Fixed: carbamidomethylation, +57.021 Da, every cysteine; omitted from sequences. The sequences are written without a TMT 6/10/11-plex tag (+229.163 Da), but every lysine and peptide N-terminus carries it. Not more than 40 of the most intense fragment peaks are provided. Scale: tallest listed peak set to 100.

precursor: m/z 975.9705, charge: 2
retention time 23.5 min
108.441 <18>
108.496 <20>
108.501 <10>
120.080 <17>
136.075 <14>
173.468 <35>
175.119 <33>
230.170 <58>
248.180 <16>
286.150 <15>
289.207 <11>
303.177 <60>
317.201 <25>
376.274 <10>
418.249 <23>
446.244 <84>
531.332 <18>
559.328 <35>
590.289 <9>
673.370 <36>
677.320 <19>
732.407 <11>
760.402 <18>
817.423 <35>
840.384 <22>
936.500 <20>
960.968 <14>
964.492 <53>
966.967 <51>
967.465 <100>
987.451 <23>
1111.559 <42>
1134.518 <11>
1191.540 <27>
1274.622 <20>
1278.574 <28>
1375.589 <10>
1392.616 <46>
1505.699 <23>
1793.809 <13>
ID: SEINSGFFYSSAEQR
Confidence: 0.99
Also possible: -
Formula: C83[13C]4H128N21[15N]O29
Calculated monoisotopic mass: 1949.9322 Da
Explained intensity: 88%
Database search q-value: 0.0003
Source protein: T-complex protein 1 subunit zeta (CTHT_0019120, G0S2Z9)
Location: 242-256
Precursor neutral mass: 1949.926 Da
Peak identities:
108.441 <18> = unknown
108.496 <20> = unknown
108.501 <10> = unknown
120.080 <17> = immonium F
136.075 <14> = immonium Y
173.468 <35> = unknown
175.119 <33> = y1
230.170 <58> = cleaved tag
248.180 <16> = unknown
286.150 <15> = y2-NH3
289.207 <11> = a1
303.177 <60> = y2
317.201 <25> = b1
376.274 <10> = unknown
418.249 <23> = a2
446.244 <84> = b2
531.332 <18> = a3
559.328 <35> = b3
590.289 <9> = y5
673.370 <36> = b4
677.320 <19> = y6
732.407 <11> = a5
760.402 <18> = b5
817.423 <35> = b6
840.384 <22> = y7
936.500 <20> = a7
960.968 <14> = unknown
964.492 <53> = b7
966.967 <51> = parent-H2O++
967.465 <100> = parent-NH3++
987.451 <23> = y8
1111.559 <42> = b8
1134.518 <11> = y9
1191.540 <27> = y10
1274.622 <20> = b9
1278.574 <28> = y11
1375.589 <10> = y12-NH3
1392.616 <46> = y12
1505.699 <23> = y13
1793.809 <13> = unknown

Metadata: Taxon: Thermochaetoides thermophila. The sample: strain: CGMCC 3.17990; material: mycelium; medium: CCM medium; time: 3 days growth; temperature: 30, 50 and 55 °C mixed in one TMT set; fraction: 18. The proteins had been digested by trypsin. Instrument: Q Exactive Plus, HCD.